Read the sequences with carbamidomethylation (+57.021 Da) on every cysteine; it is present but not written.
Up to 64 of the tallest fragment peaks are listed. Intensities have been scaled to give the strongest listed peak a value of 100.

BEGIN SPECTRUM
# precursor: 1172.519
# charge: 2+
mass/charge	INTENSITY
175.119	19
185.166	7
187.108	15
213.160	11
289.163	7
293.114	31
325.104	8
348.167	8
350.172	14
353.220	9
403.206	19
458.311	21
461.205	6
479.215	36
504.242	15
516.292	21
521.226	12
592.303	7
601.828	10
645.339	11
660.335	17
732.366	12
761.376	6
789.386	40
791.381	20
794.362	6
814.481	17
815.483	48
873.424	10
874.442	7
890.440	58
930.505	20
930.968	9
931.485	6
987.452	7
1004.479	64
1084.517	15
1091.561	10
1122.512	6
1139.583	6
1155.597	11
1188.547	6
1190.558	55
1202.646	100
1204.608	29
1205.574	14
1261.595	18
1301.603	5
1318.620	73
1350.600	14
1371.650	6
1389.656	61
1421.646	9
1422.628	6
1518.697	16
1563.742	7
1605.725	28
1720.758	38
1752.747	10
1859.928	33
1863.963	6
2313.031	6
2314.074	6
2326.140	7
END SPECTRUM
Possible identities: no confident match
Measured neutral mass: 2343.023 Da

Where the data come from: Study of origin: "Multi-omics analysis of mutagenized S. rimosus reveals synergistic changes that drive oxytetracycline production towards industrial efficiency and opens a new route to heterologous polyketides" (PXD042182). In terms of species, the sample is from Streptomyces rimosus subsp. rimosus. Digestion protease: trypsin. Tandem mass spectra were obtained on Q Exactive HF. Fragments with a clear isotope pattern were recalculated as singly charged ions.